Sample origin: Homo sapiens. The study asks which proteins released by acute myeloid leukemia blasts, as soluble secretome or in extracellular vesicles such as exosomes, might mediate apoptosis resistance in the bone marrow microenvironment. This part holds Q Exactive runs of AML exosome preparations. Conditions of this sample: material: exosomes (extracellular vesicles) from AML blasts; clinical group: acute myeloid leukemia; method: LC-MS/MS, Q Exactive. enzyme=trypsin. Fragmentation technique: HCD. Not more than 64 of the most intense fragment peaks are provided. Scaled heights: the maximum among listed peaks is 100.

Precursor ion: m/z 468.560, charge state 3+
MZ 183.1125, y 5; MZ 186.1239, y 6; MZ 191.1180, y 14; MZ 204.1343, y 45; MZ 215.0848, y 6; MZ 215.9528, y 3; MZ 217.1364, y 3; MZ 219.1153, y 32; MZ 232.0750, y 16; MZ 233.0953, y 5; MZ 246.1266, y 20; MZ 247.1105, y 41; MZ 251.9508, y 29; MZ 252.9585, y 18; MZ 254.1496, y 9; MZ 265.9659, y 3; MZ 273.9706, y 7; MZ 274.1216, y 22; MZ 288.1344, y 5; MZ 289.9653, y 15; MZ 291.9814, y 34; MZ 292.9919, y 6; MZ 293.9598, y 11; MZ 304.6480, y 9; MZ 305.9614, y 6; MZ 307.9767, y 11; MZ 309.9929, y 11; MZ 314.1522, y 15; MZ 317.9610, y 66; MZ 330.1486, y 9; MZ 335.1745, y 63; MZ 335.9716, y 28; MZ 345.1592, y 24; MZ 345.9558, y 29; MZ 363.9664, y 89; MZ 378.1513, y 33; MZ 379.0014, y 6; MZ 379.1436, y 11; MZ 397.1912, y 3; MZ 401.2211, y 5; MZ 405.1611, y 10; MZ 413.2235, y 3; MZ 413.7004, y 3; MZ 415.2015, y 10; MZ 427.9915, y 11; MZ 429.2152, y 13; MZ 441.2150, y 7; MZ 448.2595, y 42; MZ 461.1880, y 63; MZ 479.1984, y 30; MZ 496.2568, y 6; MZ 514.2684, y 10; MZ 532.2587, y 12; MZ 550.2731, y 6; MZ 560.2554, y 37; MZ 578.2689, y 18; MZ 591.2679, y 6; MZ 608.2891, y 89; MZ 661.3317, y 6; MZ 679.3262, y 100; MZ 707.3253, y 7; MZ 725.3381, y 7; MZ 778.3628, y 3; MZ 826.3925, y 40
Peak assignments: y2 +GK 204.1343, y3 +M 335.1745, y4 +L 448.2595, y5 +C[Carbamidomethyl] 608.2891, y5++ 304.6480, y6 +A 679.3262, y7 +F 826.3925, y7++ 413.7004, b2 +M[Oxidation]V 247.1105, b3 +M 378.1513, b4 +T 479.1984, b5 +V 578.2689, b6 +F 725.3381, y2-H2O 186.1239, y5-NH3 591.2679, b2-CH4SO 183.1125, b3-CH4SO 314.1522, b4-CH4SO 415.2015, b4-H2O 461.1880, b5-CH4SO 514.2684, b5-H2O 560.2554, b6-H2O 707.3253, b7-H2O 778.3628, a2 219.1153, a5 550.2731, internal-MT-H2O 215.0848, internal-AC[Carbamidomethyl] 232.0750, internal-MT 233.0953, internal-C[Carbamidomethyl]L-CO 246.1266, internal-C[Carbamidomethyl]L 274.1216, internal-AC[Carbamidomethyl]L 345.1592, internal-FAC[Carbamidomethyl] 379.1436, internal-C[Carbamidomethyl]LM 405.1611
Potential peptides:
1. M[Oxidation]VMTVFAC[Carbamidomethyl]LMGK, 98%
Chemical formula: C60H102N14O16S4
Backbone bonds with an ion: 9 of 11
Measured neutral mass: 1402.658 Da
Residues whose order the peaks leave open: M1-V2, G11-K12